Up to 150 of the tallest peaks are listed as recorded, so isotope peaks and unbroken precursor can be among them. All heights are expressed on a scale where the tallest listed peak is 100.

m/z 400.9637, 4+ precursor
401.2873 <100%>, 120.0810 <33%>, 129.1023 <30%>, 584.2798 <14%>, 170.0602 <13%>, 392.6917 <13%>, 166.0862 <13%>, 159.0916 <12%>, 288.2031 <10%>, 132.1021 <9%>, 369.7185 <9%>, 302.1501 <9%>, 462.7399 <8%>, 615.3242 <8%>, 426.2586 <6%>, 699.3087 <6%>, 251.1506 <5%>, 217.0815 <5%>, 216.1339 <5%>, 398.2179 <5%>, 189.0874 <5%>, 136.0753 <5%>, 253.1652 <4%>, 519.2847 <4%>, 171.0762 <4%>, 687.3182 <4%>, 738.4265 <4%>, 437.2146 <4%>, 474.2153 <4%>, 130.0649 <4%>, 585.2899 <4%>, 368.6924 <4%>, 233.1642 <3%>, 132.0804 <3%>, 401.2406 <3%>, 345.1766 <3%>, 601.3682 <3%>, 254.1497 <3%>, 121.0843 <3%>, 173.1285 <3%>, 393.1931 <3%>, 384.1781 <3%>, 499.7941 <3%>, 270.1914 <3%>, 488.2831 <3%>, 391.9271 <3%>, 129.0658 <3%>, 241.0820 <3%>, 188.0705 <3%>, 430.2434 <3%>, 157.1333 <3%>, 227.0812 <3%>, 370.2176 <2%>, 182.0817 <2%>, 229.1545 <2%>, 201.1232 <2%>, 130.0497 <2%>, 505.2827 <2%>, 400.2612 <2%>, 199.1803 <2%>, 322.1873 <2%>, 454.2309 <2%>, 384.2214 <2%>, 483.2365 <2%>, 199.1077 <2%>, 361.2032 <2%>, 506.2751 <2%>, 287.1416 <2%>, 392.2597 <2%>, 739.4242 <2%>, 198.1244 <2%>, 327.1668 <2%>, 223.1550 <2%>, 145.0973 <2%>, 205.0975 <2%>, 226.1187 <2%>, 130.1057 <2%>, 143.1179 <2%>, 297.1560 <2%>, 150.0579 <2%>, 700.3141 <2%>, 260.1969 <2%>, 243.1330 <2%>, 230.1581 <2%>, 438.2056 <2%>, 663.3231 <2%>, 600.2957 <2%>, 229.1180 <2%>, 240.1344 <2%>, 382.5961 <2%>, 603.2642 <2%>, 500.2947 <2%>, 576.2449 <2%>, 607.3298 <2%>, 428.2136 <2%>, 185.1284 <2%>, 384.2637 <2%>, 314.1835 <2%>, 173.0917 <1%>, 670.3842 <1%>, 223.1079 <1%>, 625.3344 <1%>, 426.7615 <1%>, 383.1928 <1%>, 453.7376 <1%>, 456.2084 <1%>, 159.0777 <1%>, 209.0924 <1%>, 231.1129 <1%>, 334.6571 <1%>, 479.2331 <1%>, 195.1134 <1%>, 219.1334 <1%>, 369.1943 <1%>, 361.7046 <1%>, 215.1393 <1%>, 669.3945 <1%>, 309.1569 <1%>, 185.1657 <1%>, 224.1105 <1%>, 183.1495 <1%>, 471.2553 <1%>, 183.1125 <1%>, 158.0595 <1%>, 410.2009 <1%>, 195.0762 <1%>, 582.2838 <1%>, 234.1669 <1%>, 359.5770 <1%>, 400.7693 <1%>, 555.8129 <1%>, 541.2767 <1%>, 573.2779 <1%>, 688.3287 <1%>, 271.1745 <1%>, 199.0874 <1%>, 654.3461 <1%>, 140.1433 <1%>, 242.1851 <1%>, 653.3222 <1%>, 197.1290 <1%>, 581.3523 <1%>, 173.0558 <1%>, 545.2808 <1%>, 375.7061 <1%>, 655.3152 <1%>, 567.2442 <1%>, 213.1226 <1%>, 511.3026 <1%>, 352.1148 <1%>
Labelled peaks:
132.1021,y1
260.1969,y2
488.2831,y4
601.3682,y5
738.4265,y6
369.7185,y6²⁺
426.2586,y7²⁺
499.7941,y8²⁺
216.1339,b2
345.1766,b3
173.0917,b3²⁺
474.2153,b4
603.2642,b5
242.1851,y2-H2O
471.2553,y4-NH3
361.2032,y6-NH3²⁺
198.1244,b2-H2O
199.1077,b2-NH3
327.1668,b3-H2O
456.2084,b4-H2O
398.2179,internal FIH
479.2331,internal HINN
511.3026,internal FIHI
120.0810,imm. F
121.0843,imm. F 13C
361.7046,y6-NH3²⁺ 13C
370.2176,y6²⁺ 13C
426.7615,y7²⁺ 13C
500.2947,y8²⁺ 13C
739.4242,y6 13C
Top candidate: KSEEEFIHINNKL - 0.99
Monoisotopic mass: 1599.8257 Da | Precursor error: +0.0 ppm | Bond coverage: 10 of 12 | Protein match: Lysine--tRNA ligase (KARS1, Q15046) | Location: 164-176 | Neutral mass: 1599.826 Da | Residues whose order the peaks leave open: K1-S2

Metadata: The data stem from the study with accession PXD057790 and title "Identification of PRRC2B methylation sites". The material is from Homo sapiens. The sample: strain: HEK 293T; extract: chymotrypsin digest. The proteins were cleaved with chymotrypsin. The spectra come from Q Exactive, and fragmentation was by HCD.